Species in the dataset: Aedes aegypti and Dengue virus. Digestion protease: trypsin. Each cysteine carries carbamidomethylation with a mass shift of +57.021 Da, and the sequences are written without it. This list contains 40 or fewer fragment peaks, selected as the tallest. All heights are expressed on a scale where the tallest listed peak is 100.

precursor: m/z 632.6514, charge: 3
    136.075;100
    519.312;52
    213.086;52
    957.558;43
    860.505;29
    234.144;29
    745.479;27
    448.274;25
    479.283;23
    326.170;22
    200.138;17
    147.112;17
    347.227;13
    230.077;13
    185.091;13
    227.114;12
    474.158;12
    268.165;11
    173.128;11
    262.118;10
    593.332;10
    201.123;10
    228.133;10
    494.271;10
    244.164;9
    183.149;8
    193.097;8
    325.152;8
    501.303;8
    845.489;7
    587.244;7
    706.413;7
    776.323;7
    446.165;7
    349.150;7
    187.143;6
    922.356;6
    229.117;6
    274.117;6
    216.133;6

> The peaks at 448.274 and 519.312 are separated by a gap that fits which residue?
A residue mass of 71.037, that of alanine (A), matches the observed gap of 71.038.

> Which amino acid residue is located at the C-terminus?
K = lysine.

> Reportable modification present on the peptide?
Negative.

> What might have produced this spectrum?
1. GGDFNLDGYPDLLATLSK, high

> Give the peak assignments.
ion	m/z
y1	147.112
y2	234.144
y3	347.227
y4	448.274
y5	519.312
y7	745.479
y8	860.505
y9	957.558
y9^2	479.283
b3	230.077
b8	776.323
y2-H2O	216.133
y5-H2O	501.303
b5-NH3	474.158
b6-NH3	587.244
b9-NH3	922.356
int LS-CO	173.128
int PD-CO	185.091
int NL-CO	200.138
int LS	201.123
int PD	213.086
int NL	228.133
int LD	229.117
int FN	262.118
int PDL	326.170
imm Y	136.075

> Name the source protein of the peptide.
AAEL006343-PA (AaeL_AAEL006343, A0A1S4FD71, Aedes aegypti), residues 333 to 350.

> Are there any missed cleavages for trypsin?
No, none.